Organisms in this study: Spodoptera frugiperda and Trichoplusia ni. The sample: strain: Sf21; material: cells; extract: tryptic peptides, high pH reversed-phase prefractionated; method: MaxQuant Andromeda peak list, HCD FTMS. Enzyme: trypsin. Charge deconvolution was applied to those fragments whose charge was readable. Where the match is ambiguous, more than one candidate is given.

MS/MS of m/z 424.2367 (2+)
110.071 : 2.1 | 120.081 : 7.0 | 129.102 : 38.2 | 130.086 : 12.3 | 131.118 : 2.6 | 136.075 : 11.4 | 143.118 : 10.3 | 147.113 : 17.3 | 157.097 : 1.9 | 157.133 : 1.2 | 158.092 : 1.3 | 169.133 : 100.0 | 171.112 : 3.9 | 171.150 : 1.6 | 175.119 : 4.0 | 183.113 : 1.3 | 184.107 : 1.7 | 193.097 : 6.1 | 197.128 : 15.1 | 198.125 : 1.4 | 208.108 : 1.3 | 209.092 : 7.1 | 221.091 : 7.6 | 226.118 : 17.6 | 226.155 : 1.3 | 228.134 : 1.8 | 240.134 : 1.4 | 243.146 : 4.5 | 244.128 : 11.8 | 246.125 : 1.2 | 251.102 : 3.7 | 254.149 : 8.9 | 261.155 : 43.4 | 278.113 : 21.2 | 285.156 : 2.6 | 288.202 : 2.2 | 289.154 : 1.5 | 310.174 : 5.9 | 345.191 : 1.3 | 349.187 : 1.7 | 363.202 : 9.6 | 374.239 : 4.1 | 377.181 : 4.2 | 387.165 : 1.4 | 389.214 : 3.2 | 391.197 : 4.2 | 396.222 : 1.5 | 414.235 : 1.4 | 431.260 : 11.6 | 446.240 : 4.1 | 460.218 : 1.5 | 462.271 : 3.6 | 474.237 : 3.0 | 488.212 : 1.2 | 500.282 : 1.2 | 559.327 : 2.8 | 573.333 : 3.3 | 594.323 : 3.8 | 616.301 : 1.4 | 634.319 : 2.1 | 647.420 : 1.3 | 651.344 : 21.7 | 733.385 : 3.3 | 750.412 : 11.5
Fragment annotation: 129.102: y1-H2O, 130.086: y1-NH3, 136.075: immonium Y, 143.118: GI-CO internal, 147.113: y1, 157.097: VG internal, 169.133: a2, 171.112: GI internal, 193.097: GY-CO internal, 197.128: b2, 221.091: GY internal, 226.155: a3, 228.134: IN internal, 243.146: y2-H2O, 244.128: y2-NH3, 254.149: b3, 261.155: y2, 278.113: GYG internal, 285.156: GIN internal, 289.154: y5-NH3++, 374.239: y3, 377.181: VGYG internal, 391.197: GYGI internal, 414.235: y4-NH3, 431.260: y4, 446.240: a5, 474.237: b5, 594.323: y5, 634.319: y6-NH3, 651.344: y6, 733.385: y7-NH3, 750.412: y7
Interpretation: PVGYGINK (99%)
Mods: none
Formula: C39H62N10O11
Precursor error: -1.3 ppm
Cleavages seen: 7 of 7